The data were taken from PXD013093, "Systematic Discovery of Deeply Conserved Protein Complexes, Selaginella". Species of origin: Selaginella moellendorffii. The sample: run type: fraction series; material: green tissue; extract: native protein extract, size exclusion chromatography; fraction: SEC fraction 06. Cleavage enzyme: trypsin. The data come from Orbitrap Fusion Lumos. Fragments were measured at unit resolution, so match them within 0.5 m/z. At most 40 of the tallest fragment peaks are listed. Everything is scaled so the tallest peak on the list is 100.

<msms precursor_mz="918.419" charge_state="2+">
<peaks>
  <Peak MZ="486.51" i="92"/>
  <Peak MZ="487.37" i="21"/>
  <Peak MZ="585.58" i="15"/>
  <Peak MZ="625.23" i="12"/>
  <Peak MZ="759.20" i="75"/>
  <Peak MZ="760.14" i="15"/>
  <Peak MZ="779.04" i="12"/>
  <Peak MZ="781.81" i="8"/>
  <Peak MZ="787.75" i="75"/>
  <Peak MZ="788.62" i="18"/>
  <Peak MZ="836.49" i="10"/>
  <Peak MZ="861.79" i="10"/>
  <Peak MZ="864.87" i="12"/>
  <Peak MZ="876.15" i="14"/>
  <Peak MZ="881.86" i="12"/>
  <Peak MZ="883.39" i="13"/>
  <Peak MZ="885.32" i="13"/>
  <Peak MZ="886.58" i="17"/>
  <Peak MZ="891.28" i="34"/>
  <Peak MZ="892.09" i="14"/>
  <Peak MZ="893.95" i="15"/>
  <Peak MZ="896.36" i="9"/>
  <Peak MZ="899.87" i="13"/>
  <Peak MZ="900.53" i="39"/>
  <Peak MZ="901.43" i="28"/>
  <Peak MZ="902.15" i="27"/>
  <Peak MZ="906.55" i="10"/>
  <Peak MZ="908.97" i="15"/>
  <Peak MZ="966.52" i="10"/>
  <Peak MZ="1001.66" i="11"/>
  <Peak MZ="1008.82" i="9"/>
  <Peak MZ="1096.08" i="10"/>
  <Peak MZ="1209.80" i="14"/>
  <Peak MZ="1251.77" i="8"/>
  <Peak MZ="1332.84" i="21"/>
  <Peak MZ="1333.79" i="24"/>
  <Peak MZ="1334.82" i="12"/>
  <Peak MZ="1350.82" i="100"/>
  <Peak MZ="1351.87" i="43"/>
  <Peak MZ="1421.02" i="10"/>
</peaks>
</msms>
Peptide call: DELENM[+15.9949]SSEEAVPLTR
Reliability: fairly high
Elemental formula: C74H122N20O32S; Theoretical neutral mass: 1834.8255 Da; Backbone bonds with an ion: 3 of 15; Observed mass: 1834.823 Da; Order not shown by the fragments: D1-S7, S8-A11, P13-R16
Fragment matches:
y4: 486.51
y5 +V: 585.58
y9: 1001.66
b11: 1251.77
b12 +V: 1350.82
y14-H2O^2: 787.75
b12-NH3: 1333.79
b12-H2O or y12-NH3: 1332.84
b12-NH3 13C: 1334.82
b12 13C: 1351.87